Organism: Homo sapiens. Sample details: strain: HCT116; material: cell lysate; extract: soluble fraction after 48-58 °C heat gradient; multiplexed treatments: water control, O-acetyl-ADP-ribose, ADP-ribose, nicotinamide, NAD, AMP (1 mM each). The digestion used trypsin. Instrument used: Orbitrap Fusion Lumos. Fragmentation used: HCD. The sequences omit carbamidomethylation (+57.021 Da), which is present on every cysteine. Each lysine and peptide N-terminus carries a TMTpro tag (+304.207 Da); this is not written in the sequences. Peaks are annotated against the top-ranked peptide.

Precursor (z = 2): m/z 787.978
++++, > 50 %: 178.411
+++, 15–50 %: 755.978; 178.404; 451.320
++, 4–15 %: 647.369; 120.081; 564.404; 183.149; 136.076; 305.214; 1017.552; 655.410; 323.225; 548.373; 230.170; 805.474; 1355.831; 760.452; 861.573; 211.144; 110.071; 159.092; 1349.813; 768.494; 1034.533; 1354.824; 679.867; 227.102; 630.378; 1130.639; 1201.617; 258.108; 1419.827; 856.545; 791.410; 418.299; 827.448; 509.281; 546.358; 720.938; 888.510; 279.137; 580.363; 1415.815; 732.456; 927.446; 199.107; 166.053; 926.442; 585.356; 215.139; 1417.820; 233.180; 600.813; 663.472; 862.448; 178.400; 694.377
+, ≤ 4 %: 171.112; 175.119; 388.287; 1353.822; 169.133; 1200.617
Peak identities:
| m/z | ion |
|---|---|
| 451.32 | y(1) +K |
| 655.41 | y(3) +GF |
| 768.49 | y(4) +L |
| 694.38 | b(3) +M(ox)LE |
| 630.38 | b(3)-64 |
| 856.55 | b(5)-64 |
| 755.98 | precursor-64^2 |
| 120.08 | immonium F |
| 305.21 | cleaved tag |
First choice: M(ox)LEILGFK (uncertain, 50%)